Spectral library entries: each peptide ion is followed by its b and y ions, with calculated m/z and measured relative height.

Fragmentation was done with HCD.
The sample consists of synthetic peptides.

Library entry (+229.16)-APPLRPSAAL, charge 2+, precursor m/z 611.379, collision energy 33
BEGIN PEAKS
132.102=0.02 "y1"
203.139=0.03 "y2"
301.207=1.00 "b1"
382.753=0.23 "b5^2+"
398.260=0.04 "b2"
458.261=0.09 "y5"
461.279=0.18 "y9^2+"
474.795=0.02 "b7^2+"
510.314=0.05 "b8^2+"
545.832=0.13 "b9^2+"
608.397=0.06 "b4"
614.362=0.01 "y6"
764.498=0.02 "b5"
824.499=0.07 "y8"
921.552=0.76 "y9"
END PEAKS

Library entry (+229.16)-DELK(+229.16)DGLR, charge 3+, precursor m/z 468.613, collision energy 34
BEGIN PEAKS
175.119=0.69 "y1"
288.203=0.02 "y2"
345.224=1.00 "y3"
409.258=0.03 "y5^2+"
460.251=0.02 "y4"
465.800=0.10 "y6^2+"
472.794=0.13 "b4^2+"
474.240=0.09 "b2"
530.322=0.91 "y7^2+"
558.819=0.24 "b6^2+"
587.324=0.01 "b3"
615.361=0.18 "b7^2+"
END PEAKS

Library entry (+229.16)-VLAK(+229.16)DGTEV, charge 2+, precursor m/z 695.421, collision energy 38
BEGIN PEAKS
329.239=0.50 "b1"
435.812=0.11 "b4^2+"
442.323=0.25 "b2"
493.326=1.00 "b5^2+"
513.360=0.14 "b3"
521.837=0.10 "b6^2+"
572.361=0.13 "b7^2+"
636.882=0.34 "b8^2+"
877.483=0.08 "y6"
948.520=0.13 "y7"
1061.604=0.22 "y8"
END PEAKS

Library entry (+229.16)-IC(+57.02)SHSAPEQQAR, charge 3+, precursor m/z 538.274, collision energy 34
BEGIN PEAKS
175.119=0.04 "y1"
364.192=0.43 "b4^2+"
364.688=0.39 "y6^2+"
374.215=0.03 "y3"
407.708=0.59 "b5^2+"
443.226=0.18 "b6^2+"
443.723=0.10 "y8^2+"
502.273=0.13 "y4"
503.285=0.08 "b2"
556.274=0.04 "b8^2+"
590.317=0.21 "b3"
620.303=0.03 "b9^2+"
631.316=0.09 "y5"
727.376=0.04 "b4"
728.369=1.00 "y6"
799.406=0.24 "y7"
814.408=0.05 "b5"
885.445=0.05 "b6"
886.438=0.31 "y8"
END PEAKS

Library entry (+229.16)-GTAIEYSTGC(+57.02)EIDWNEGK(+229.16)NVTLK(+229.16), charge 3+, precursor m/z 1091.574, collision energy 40
BEGIN PEAKS
287.192=0.18 "b1"
376.276=0.75 "y1"
388.239=0.35 "b2"
459.276=0.85 "b3"
489.360=0.23 "y2"
572.361=0.58 "b4"
590.407=0.35 "y3"
609.403=0.31 "y7^2+"
689.476=0.13 "y4"
701.403=1.00 "b5"
803.519=0.21 "y5"
823.985=0.22 "y10^2+"
864.466=0.38 "b6"
881.499=0.10 "y11^2+"
951.498=0.25 "b7"
1052.546=0.09 "b8"
1109.568=0.16 "b9"
1217.798=0.14 "y7"
1346.841=0.08 "y8"
1398.641=0.13 "b11"
1626.752=0.09 "b13"
END PEAKS